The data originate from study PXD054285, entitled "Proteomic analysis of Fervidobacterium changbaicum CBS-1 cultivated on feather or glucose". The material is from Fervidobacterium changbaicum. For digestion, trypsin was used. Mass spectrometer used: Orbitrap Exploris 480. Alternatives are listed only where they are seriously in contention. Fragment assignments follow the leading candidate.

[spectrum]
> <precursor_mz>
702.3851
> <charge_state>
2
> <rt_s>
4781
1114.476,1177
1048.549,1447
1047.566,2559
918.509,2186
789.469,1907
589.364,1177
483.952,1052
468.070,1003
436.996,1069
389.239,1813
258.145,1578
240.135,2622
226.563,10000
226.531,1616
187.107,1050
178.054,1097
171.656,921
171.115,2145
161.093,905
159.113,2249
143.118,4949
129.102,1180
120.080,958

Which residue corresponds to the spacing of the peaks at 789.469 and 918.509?
Gap of 129.040 observed, consistent with residue mass 129.043 for glutamate (E).

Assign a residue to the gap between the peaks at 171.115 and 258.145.
The distance between the peaks is 87.030, which fits the residue mass of serine (S), 87.032.

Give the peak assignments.
389.239 y3
589.364 y5
789.469 y7
918.509 y8
1047.566 y9
171.115 b2
258.145 b3
129.102 y1-H2O
240.135 b3-H2O
143.118 a2
159.113 internal SV-CO
187.107 internal SV

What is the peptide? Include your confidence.
GISVEESISILEK
Match probability: 99%

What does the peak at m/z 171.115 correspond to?
Ion b2 is the peak at m/z 171.115: the first 2 residues (GI), charge 1+.

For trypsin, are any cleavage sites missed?
No site was missed.

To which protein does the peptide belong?
Transcription termination/antitermination protein NusA (nusA, A0ABX5QPX6), residues 18 to 30.

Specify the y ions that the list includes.
y3, y5, y7, y8 and y9.